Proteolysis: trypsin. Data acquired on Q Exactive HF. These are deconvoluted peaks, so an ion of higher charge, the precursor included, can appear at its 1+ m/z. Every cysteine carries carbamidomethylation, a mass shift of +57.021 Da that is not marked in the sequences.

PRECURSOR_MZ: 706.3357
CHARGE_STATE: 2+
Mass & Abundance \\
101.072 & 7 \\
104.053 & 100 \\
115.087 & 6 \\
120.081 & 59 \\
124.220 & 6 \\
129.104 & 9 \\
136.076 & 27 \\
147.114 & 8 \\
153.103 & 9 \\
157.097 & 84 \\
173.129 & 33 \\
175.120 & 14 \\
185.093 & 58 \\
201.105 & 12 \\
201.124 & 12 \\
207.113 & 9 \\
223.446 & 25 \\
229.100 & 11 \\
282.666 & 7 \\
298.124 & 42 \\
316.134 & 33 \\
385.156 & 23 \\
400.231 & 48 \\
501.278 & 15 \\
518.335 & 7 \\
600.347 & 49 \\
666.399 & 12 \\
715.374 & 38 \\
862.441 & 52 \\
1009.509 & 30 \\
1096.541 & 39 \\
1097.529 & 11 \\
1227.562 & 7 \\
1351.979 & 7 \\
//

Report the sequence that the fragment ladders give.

From precursor m/z 706.3357 and charge 2+, the neutral mass comes to 1410.657 Da.

From a start of water plus a proton (19.018), the y ions read from the C-terminal end:
y1 175.120: +156.102 = R
y(n) 400.231: +225.111 = a gap that may be P + Q (this step gives no order)
y(n) 501.278: +101.047 = T
y(n) 600.347: +99.069 = V
y(n) 715.374: +115.027 = D
y(n) 862.441: +147.067 = F
y(n) 1009.509: +147.068 = F
y(n) 1096.541: +87.032 = S
From the last y ion to the intact peptide (MH+): 315.12 = a gap that may be E + W (this step gives no order)

b fragments, read from the N-terminus, starting with one proton (1.007):
b2 185.093: +184.086 = a gap that may be P + S (this step gives no order)
b3 316.134: +131.041 = M

What the steps support is [184.086]MSFFDVT[225.111]R; they leave the rest open.

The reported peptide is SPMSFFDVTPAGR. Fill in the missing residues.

184.086: SP, 184.085 by calculation
225.111: PAG, 225.111 by calculation
Total: 1410.660 Da calculated, 1410.657 Da from the precursor.

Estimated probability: 0.99
Fragment annotation:
  175.120 y(1)
  400.231 y(4)
  501.278 y(5)
  600.347 y(6)
  715.374 y(7)
  862.441 y(8)
  1009.509 y(9)
  1096.541 y(10)
  185.093 b(2)
  316.134 b(3)
  298.124 b(3)-18
  385.156 b(4)-18
  157.097 a(2)
  173.129 int. VT-28
  201.105 int. PM-28
  201.124 int. VT
  229.100 int. PM
  104.053 immonium M
  120.081 immonium F